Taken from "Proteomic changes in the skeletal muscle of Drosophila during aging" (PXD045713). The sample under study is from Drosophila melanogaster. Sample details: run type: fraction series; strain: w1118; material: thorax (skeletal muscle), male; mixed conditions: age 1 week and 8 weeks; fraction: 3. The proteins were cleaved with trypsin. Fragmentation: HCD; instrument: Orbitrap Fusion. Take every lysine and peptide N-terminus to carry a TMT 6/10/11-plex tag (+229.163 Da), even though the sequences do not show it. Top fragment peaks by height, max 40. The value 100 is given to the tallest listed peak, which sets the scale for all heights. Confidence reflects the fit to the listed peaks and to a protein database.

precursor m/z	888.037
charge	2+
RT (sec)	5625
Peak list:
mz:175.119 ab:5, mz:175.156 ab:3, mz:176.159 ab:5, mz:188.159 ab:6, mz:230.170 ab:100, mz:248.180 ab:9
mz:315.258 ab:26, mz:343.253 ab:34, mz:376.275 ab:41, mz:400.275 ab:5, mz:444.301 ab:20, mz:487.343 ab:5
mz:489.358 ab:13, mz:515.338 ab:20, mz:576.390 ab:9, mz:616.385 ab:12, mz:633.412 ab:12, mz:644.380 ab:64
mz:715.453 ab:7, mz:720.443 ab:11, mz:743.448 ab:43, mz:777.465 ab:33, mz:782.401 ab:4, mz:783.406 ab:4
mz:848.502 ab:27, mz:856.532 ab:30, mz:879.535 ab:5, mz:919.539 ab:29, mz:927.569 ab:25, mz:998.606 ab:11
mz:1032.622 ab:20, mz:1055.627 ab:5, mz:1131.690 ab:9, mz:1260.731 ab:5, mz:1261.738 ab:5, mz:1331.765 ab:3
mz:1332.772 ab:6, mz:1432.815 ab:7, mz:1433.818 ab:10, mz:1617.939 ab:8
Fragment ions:
m/z 376.275: y1 +K
m/z 489.358: y2 +L
m/z 576.390: y3 +S
m/z 633.412: y4 +G
m/z 720.443: y5 +S
m/z 777.465: y6 +G
m/z 848.502: y7 +A
m/z 919.539: y8 +A
m/z 1032.622: y9 +L
m/z 1131.690: y10 +V
m/z 1260.731: y11 +E
m/z 1331.765: y12 +A
m/z 1432.815: y13 +T
m/z 343.253: b1 +I
m/z 444.301: b2 +T
m/z 515.338: b3 +A
m/z 644.380: b4 +E
m/z 743.448: b5 +V
m/z 856.532: b6 +L
m/z 927.569: b7 +A
m/z 998.606: b8 +A
m/z 1055.627: b9 +G
m/z 616.385: y4-17
m/z 315.258: a1
m/z 487.343: a3
m/z 715.453: a5
m/z 230.170: cleaved tag
m/z 1261.738: y11 isotope
m/z 1433.818: y13 isotope
Proposed sequence: ITAEVLAAGSGSLK (0.99)
Chemical formula: C73[13C]8H141N17[15N]2O24; Monoisotopic mass: 1774.0606 Da; Cleavages seen: 13 of 13; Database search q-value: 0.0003; From protein: GH03305p (Phgdh, Q9VKI8); Protein positions: 58-71; Neutral mass: 1774.059 Da; Stretches of unproven order: none